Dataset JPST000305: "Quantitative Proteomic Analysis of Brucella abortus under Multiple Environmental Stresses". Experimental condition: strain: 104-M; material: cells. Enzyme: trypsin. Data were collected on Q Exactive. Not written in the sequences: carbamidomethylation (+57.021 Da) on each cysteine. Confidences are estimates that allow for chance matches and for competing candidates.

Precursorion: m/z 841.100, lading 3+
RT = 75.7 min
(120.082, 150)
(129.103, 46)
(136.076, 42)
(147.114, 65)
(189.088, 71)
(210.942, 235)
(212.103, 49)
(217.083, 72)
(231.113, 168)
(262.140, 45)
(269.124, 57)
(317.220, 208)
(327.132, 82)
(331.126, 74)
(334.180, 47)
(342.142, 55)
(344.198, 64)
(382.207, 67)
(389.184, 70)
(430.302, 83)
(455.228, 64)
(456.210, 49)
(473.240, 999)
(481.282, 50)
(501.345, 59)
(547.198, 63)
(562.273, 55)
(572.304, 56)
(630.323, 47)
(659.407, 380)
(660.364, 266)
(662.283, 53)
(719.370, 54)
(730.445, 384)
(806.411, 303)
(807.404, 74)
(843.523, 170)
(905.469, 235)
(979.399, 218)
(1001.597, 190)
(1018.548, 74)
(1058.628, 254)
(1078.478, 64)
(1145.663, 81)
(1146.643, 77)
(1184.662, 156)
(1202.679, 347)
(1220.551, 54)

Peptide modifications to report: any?
None to report.

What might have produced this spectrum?
DTSDQIDGFVAAVGSGGTLAGTAIGLK (99%)

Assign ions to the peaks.
* 120.082 = immonium F
* 129.103 = y1-H2O
* 147.114 = y1
* 189.088 = a2
* 217.083 = b2
* 317.220 = y3
* 331.126 = internal SDQ
* 430.302 = y4
* 501.345 = y5
* 547.198 = b5
* 659.407 = y7
* 730.445 = y8
* 843.523 = y9
* 979.399 = b9
* 1001.597 = y11
* 1058.628 = y12
* 1078.478 = b10
* 1145.663 = y13
* 1184.662 = y14-H2O
* 1202.679 = y14
* 1220.551 = b12
Probably mixed in: FTLPGNLVTNGPYQLVSFVPNDK, charge 3, m/z 840.78; its peaks: y2 262.140, y4 473.240, y5 572.304, b6 630.323, y7 806.411